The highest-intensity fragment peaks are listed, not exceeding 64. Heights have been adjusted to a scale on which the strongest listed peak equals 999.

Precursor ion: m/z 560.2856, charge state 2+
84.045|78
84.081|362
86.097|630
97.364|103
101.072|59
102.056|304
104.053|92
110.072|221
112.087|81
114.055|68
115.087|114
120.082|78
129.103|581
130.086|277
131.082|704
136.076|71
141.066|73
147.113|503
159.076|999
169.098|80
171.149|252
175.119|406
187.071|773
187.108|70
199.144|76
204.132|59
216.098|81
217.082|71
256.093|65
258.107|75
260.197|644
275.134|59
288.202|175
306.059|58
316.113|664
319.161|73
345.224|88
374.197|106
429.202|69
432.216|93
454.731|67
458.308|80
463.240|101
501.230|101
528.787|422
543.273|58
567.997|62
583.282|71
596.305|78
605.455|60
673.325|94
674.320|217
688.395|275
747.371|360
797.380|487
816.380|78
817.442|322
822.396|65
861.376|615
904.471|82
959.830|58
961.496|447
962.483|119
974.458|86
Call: SAGSEETLAVR
Probability: 99%
Molecular formula: C45H78N14O19; Share of listed intensity explained: 34%; Bonds covered: 7 of 10; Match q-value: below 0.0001; Source protein: Transcriptional regulator, GntR family (Pden_2922, A1B662); Taxon: Paracoccus denitrificans; Measured neutral mass: 1118.557 Da; Residues the ladder does not order: S1-A2, E6-T7, A9-V10
Fragment ions: 84.045 = imm. E-18 | 86.097 = imm. L/I | 102.056 = imm. E | 112.087 = imm. R-17 | 131.082 = a(2) | 141.066 = b(2)-18 | 159.076 = b(2) | 175.119 = y(1) | 216.098 = b(3) | 345.224 = y(3) | 458.308 = y(4) | 688.395 = y(6) | 817.442 = y(7) | 904.471 = y(8) | 961.496 = y(9)

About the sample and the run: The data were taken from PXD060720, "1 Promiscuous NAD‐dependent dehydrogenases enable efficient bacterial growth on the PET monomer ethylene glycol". The specimen is from Paracoccus denitrificans SD1. Sample details: material: cells. Digestion protease: trypsin. Which instrument and fragmentation? Orbitrap Exploris 480 and HCD.